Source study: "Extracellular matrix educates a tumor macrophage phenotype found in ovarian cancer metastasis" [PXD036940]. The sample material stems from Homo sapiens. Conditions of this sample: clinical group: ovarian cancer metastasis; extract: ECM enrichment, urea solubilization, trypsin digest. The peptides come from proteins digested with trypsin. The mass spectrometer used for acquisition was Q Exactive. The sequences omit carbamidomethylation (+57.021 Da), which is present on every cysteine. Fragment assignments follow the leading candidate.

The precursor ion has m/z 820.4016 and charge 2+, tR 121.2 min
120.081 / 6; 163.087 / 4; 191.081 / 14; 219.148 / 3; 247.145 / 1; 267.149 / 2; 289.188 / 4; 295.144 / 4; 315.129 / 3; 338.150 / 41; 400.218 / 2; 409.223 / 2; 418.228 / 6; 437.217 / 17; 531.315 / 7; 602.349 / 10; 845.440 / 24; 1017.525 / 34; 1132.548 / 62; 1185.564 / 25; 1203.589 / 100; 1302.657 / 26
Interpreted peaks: y3+ = 289.188, y4+ = 418.228, y5+ = 531.315, y6+ = 602.349, y8+ = 845.440, y10+ = 1017.525, y11+ = 1132.548, y12+ = 1203.589, y13+ = 1302.657, b1+ = 191.081, b2+ = 338.150, b3+ = 437.217, y4-H2O+ = 400.218, y12-H2O+ = 1185.564, a1+ = 163.087, a3+ = 409.223, internal-FV-CO = 219.148, internal-FV = 247.145, internal-ANE = 315.129, imm. F = 120.081
Call: [Carbamyl]-FFVADTANEALEAAK [0.80]